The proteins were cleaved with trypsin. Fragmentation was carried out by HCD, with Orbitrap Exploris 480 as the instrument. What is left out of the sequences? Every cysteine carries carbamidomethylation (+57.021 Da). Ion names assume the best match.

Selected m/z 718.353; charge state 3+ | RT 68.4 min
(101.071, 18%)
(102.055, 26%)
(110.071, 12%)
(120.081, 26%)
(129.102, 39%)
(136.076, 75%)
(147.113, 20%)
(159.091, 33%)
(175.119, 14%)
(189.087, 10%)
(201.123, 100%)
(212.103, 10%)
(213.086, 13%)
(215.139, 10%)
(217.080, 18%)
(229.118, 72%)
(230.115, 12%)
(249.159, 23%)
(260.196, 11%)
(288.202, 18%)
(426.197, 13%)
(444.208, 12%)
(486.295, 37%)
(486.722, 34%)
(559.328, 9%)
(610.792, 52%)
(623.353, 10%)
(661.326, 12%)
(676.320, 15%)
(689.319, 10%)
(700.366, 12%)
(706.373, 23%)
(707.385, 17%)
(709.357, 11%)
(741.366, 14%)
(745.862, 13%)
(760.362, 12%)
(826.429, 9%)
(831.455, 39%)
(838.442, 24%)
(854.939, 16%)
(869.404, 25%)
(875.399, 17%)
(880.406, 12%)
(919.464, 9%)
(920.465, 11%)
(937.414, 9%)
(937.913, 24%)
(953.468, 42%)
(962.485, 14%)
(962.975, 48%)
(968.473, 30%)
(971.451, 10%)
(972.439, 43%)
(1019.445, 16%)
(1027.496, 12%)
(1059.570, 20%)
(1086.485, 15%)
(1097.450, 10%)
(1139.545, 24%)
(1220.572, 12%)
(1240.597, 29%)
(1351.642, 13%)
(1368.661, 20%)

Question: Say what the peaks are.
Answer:
- 147.11: y1 +K
- 260.20: y2 +L
- 486.30: y4 +PE
- 623.35: y5 +H
- 838.44: y7 +SQ
- 953.47: y8 +N[Deamidated]
- 1139.55: y9 +W
- 1240.60: y10 +T
- 1368.66: y11 +Q
- 741.37: y12++ +I
- 826.43: y14++ +GL
- 854.94: y15++ +G
- 919.46: y16++ +E
- 962.98: y17++ +S
- 1027.50: y18++ +E
- 229.12: b2 +VE
- 129.10: y1-H2O
- 1351.64: y11-NH3
- 676.32: y11-NH3++
- 201.12: a2
- 189.09: int(ES-CO)
- 212.10: int(QT-H2O)
- 217.08: int(ES)
- 230.12: int(QT)
- 101.07: Imm-Q
- 102.06: Imm-E
- 110.07: Imm-H
- 159.09: Imm-W

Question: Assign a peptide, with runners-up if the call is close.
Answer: VESEGGLIQTWN[Deamidated]SQHPELK
Estimated confidence: confident, 98%

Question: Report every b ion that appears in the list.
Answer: b2.

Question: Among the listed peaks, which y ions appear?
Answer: y1, y2, y4, y5, y7, y8, y9, y10, y11, y12, y14, y15, y16, y17 and y18.

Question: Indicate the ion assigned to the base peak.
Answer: The peak at m/z 201.123 belongs to a2, i.e. the first 2 residues (VE), charge 1+, minus CO.